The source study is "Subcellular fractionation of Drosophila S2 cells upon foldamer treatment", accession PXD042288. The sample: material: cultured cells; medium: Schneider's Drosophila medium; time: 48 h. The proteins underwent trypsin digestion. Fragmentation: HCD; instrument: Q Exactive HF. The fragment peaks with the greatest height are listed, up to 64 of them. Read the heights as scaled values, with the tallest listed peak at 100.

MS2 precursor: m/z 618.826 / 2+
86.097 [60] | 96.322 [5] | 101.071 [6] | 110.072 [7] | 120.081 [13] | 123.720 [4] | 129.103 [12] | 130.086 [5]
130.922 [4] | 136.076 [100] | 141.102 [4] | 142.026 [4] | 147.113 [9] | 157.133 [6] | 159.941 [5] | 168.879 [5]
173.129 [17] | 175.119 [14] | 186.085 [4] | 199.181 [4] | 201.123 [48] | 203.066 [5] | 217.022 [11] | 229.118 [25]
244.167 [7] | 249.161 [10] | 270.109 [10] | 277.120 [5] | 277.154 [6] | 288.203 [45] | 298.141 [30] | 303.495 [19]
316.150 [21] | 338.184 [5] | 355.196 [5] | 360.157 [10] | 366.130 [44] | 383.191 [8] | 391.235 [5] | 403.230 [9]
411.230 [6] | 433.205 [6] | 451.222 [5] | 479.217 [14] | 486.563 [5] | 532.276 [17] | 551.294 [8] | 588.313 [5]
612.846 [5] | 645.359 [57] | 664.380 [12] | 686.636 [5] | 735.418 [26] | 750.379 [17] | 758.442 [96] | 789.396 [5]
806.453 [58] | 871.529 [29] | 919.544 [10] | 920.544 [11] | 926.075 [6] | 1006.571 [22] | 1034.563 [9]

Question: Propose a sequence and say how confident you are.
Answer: SDYILLEDLR
Posterior probability: 99%
Also possible: nothing close

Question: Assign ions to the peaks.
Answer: 86.10 imm(L/I), 136.08 imm(Y), 175.12 y1+, 203.07 b2+, 249.16 internal-YI-CO, 277.15 internal-YI, 288.20 y2+, 366.13 b3+, 403.23 y3+, 451.22 a4+, 479.22 b4+, 532.28 y4+, 645.36 y5+, 758.44 y6+, 871.53 y7+
Another precursor seems to contribute: DLSIAALNVYR (2+, m/z 617.84): 229.12 b2+, 316.15 b3+, 338.18 y2+, 551.29 y4+, 664.38 y5+, 735.42 y6+, 806.45 y7+, 1006.57 y9+